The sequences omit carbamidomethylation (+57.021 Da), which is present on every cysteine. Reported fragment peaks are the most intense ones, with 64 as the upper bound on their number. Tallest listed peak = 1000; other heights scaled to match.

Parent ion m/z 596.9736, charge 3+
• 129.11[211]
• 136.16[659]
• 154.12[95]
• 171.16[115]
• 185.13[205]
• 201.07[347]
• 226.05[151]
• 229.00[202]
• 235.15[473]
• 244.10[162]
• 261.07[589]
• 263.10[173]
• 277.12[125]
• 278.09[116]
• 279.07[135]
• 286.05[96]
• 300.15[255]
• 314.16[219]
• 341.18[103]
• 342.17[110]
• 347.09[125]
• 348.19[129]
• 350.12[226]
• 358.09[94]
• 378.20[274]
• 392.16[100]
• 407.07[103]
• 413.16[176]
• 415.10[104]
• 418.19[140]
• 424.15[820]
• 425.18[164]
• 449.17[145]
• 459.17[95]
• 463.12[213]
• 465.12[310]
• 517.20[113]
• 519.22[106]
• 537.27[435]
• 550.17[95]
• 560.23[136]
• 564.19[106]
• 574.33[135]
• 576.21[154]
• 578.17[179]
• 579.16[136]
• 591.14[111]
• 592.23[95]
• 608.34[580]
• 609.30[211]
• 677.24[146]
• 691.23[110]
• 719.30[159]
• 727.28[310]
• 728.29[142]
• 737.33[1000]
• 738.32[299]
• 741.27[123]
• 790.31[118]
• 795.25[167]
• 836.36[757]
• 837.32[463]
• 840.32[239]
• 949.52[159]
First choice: YVDAYDLLVEALYNK (prob. 0.99)
Share of listed intensity explained: 59%
Backbone bonds with an ion: 11 of 14
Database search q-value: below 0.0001
Protein's organism: Trichodesmium erythraeum
Residues the ladder does not order: Y1-V2, Y5-D6, N14-K15
Ions assigned:
• 129.11[211] (unknown)
• 136.16[659] (immonium Y)
• 154.12[95] (unknown)
• 171.16[115] (unknown)
• 185.13[205] (unknown)
• 201.07[347] (unknown)
• 226.05[151] (unknown)
• 229.00[202] (unknown)
• 235.15[473] (a2)
• 244.10[162] (y2-NH3)
• 261.07[589] (y2)
• 263.10[173] (b2)
• 277.12[125] (unknown)
• 278.09[116] (unknown)
• 279.07[135] (unknown)
• 286.05[96] (unknown)
• 300.15[255] (unknown)
• 314.16[219] (unknown)
• 341.18[103] (unknown)
• 342.17[110] (unknown)
• 347.09[125] (unknown)
• 348.19[129] (unknown)
• 350.12[226] (a3)
• 358.09[94] (unknown)
• 378.20[274] (b3)
• 392.16[100] (unknown)
• 407.07[103] (unknown)
• 413.16[176] (unknown)
• 415.10[104] (unknown)
• 418.19[140] (unknown)
• 424.15[820] (y3)
• 425.18[164] (y3 isotope)
• 449.17[145] (b4)
• 459.17[95] (unknown)
• 463.12[213] (unknown)
• 465.12[310] (unknown)
• 517.20[113] (unknown)
• 519.22[106] (y4-H2O)
• 537.27[435] (y4)
• 550.17[95] (unknown)
• 560.23[136] (unknown)
• 564.19[106] (unknown)
• 574.33[135] (unknown)
• 576.21[154] (unknown)
• 578.17[179] (unknown)
• 579.16[136] (unknown)
• 591.14[111] (unknown)
• 592.23[95] (unknown)
• 608.34[580] (y5)
• 609.30[211] (y5 isotope)
• 677.24[146] (unknown)
• 691.23[110] (unknown)
• 719.30[159] (y6-H2O)
• 727.28[310] (b6)
• 728.29[142] (b6 isotope)
• 737.33[1000] (y6)
• 738.32[299] (y6 isotope)
• 741.27[123] (unknown)
• 790.31[118] (unknown)
• 795.25[167] (unknown)
• 836.36[757] (y7)
• 837.32[463] (y7 isotope)
• 840.32[239] (b7)
• 949.52[159] (y8)

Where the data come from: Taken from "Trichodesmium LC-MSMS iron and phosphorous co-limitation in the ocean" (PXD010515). Source species: Trichodesmium erythraeum IMS101. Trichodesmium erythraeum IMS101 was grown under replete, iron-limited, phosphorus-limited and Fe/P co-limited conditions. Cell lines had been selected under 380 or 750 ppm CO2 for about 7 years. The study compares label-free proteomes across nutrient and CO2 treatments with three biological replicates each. Sample conditions: strain: IMS101. Enzyme used for proteolysis: trypsin. Tandem mass spectra were obtained on Orbitrap Fusion. Fragment m/z values are accurate only to about 0.5.